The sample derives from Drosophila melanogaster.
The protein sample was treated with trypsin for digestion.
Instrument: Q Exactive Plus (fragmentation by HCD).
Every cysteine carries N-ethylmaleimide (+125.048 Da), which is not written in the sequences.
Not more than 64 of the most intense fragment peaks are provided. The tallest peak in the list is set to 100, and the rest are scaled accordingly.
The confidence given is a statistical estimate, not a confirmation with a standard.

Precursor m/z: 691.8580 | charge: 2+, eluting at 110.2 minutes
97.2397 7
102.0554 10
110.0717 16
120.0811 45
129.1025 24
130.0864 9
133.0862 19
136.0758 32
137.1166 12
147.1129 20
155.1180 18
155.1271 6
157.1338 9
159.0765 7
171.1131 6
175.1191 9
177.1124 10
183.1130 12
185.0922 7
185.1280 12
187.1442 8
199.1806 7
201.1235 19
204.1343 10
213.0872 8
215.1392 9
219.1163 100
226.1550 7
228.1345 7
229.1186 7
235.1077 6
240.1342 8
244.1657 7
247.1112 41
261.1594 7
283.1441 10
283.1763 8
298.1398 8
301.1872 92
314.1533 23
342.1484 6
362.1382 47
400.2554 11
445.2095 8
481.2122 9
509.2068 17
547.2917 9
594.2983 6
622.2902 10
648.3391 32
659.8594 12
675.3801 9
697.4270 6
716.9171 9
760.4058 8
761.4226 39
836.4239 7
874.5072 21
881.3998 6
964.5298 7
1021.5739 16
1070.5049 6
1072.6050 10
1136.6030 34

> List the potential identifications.
M[Oxidation]VDFLLTM[Oxidation]VPGK
ID confidence: firm

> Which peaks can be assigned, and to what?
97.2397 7 unassigned
102.0554 10 unassigned
110.0717 16 unassigned
120.0811 45 imm. F
129.1025 24 y1-H2O
130.0864 9 y1-NH3
133.0862 19 unassigned
136.0758 32 unassigned
137.1166 12 unassigned
147.1129 20 y1
155.1180 18 unassigned
155.1271 6 unassigned
157.1338 9 unassigned
159.0765 7 unassigned
171.1131 6 unassigned
175.1191 9 unassigned
177.1124 10 unassigned
183.1130 12 b2-CH4SO
185.0922 7 unassigned
185.1280 12 unassigned
187.1442 8 int. LT-CO
199.1806 7 unassigned
201.1235 19 unassigned
204.1343 10 y2
213.0872 8 unassigned
215.1392 9 int. LT
219.1163 100 a2
226.1550 7 unassigned
228.1345 7 unassigned
229.1186 7 unassigned
235.1077 6 unassigned
240.1342 8 unassigned
244.1657 7 unassigned
247.1112 41 b2
261.1594 7 int. FL
283.1441 10 unassigned
283.1763 8 y3-H2O
298.1398 8 b3-CH4SO
301.1872 92 y3
314.1533 23 unassigned
342.1484 6 unassigned
362.1382 47 b3
400.2554 11 y4
445.2095 8 b4-CH4SO
481.2122 9 a4
509.2068 17 b4
547.2917 9 y5
594.2983 6 a5
622.2902 10 b5
648.3391 32 y6
659.8594 12 parent-CH4SO 2+
675.3801 9 unassigned
697.4270 6 y7-CH4SO
716.9171 9 unassigned
760.4058 8 unassigned
761.4226 39 y7
836.4239 7 b7
874.5072 21 y8
881.3998 6 unassigned
964.5298 7 unassigned
1021.5739 16 y9
1070.5049 6 unassigned
1072.6050 10 y10-CH4SO
1136.6030 34 y10

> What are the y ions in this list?
y1, y2, y3, y4, y5, y6, y7, y8, y9 and y10.